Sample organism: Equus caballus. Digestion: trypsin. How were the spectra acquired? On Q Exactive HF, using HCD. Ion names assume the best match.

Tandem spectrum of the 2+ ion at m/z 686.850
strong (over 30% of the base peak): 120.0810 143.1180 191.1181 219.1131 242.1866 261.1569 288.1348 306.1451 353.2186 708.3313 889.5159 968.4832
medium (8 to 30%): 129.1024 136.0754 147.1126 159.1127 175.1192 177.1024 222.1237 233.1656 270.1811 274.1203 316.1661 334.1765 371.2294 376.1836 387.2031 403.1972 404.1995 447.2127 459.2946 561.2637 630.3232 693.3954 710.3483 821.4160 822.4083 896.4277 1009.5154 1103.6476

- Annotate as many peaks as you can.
  m/z 120.0810: imm. F
m/z 191.1181: a2
m/z 288.1348: b3-H2O
m/z 708.3313: y6
m/z 219.1131: b2
m/z 968.4832: y8
m/z 261.1569: y2
m/z 306.1451: b3
m/z 561.2637: y5
m/z 821.4160: y7
m/z 129.1024: y1-H2O
m/z 387.2031: b4-H2O
m/z 316.1661: int(FSV-H2O)
m/z 334.1765: int(FSV)
m/z 147.1126: y1
m/z 376.1836: y3

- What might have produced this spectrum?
  AFSVFLFNADNK 99%